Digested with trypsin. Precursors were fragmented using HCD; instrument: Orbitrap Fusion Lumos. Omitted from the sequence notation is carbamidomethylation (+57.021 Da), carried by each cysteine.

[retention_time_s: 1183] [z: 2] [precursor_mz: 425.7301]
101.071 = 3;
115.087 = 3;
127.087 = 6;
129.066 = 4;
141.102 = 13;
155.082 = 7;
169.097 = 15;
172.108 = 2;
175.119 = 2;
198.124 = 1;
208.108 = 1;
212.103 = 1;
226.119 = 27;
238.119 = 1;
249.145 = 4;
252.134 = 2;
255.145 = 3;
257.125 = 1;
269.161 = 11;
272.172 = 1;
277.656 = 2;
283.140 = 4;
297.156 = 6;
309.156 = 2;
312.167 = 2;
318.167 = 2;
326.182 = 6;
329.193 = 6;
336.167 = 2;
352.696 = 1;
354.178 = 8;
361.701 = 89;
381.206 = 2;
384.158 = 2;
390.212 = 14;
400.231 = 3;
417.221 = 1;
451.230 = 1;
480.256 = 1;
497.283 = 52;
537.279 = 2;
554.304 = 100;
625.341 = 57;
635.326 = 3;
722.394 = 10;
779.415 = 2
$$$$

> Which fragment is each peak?
ion	m/z
y1 +R	175.12
y2 +P	272.17
y3 +G	329.19
y4 +A	400.23
y5 +P	497.28
y5++	249.15
y6 +G	554.30
y6++	277.66
y7 +A	625.34
y8 +P	722.39
y8++	361.70
y9 +G	779.42
y9++	390.21
b2 +AG	129.07
b3 +P	226.12
b4 +A	297.16
b5 +G	354.18
b6 +P	451.23
y2-NH3	255.15
y3-NH3	312.17
y5-NH3	480.26
y6-NH3	537.28
b3-H2O	208.11
b5-H2O	336.17
a2	101.07
a3	198.12
a4	269.16
a5	326.18
prec-NH3++	417.22
int. GP-CO	127.09
int. PA-CO	141.10
int. GP	155.08
int. PA	169.10
int. GPAG	283.14

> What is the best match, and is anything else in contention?
AGPAGPAGPR, 99%